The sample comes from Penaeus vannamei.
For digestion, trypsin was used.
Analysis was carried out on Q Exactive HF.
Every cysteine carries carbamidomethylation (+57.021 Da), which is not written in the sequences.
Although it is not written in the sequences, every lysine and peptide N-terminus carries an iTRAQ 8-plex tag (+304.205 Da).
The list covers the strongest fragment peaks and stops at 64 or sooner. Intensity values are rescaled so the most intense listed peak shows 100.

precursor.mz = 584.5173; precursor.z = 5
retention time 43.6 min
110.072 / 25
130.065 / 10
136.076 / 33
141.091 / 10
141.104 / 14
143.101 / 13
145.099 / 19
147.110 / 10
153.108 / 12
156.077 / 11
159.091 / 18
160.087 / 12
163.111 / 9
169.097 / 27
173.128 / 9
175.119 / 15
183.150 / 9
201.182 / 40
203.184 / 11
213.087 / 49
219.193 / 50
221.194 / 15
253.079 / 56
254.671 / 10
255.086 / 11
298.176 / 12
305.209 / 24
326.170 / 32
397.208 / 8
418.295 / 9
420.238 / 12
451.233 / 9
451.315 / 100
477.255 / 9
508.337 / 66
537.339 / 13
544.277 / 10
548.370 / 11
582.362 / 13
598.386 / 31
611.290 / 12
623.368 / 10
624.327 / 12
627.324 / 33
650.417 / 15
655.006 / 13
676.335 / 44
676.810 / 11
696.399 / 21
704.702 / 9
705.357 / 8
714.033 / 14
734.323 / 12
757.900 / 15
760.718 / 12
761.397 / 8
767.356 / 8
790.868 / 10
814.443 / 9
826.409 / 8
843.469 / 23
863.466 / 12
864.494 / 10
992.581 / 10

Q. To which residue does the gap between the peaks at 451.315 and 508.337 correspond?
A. With a residue mass of 57.021, glycine (G) matches the gap of 57.022.

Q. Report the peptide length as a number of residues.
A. 18 residues long.

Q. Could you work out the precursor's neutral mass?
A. That works out to 2917.550 Da: (m/z − 1.00728) × 5.

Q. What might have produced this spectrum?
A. DGFIDKDDLHDM(ox)LASLGK [99%]

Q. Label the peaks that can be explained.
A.
110.072 imm H
254.671 y2++
305.209 cleaved tag
420.238 b1+
451.315 y1+
477.255 b2+
508.337 y2+
624.327 b3+
627.324 b11+++
676.335 b12+++
714.033 b13+++
757.900 b8++
814.443 b9++

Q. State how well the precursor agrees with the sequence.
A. m/z calculated: 584.5197. Resulting error: -4.2 ppm.

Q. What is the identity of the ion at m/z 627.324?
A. m/z 627.324 = b11+++; the first 11 residues (DGFIDKDDLHD), charge 3+.

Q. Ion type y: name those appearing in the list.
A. y1 and y2.

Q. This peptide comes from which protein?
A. Putative myosin regulatory light chain 2 smooth muscle (C7M84_016912, A0A423SLL0), residues 46 to 63.